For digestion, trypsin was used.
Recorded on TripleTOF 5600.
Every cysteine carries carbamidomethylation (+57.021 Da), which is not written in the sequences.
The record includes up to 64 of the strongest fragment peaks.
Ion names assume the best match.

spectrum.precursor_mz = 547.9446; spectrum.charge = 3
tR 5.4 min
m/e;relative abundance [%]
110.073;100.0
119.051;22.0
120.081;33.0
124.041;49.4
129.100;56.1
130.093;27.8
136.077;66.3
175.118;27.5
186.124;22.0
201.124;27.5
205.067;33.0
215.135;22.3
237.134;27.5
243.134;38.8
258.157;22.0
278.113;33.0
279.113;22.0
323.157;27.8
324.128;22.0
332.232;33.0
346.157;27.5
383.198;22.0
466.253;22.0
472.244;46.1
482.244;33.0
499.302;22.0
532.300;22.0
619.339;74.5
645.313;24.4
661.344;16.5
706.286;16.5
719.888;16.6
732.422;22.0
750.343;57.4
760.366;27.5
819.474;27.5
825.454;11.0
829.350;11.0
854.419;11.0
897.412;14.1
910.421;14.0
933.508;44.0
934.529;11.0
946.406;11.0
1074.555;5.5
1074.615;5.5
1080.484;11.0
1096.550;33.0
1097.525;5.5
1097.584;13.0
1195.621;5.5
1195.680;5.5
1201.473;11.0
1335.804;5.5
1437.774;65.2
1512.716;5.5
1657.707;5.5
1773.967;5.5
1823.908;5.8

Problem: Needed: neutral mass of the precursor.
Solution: 1640.812 Da, the result of (m/z minus 1.00728) times 3.

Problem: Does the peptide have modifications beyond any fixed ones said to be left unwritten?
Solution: Yes. Modification list: oxidation on M2.

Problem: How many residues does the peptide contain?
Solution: 15 residues in total.

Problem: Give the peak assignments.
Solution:
332.232 → y3+
532.300 → y5+
619.339 → y6+
732.422 → y7+
933.508 → y9+
1096.550 → y10+
1195.621 → y11+
1437.774 → y13+
205.067 → b2+
129.100 → y1-H2O+
136.077 → imm(Y)

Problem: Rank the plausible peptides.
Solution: GM(ox)LEVYNSLSAEGKK, probability 99%

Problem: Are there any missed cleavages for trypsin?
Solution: Number missed: 1, directly after K14.

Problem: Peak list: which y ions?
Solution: y3, y5, y6, y7, y9, y10, y11 and y13.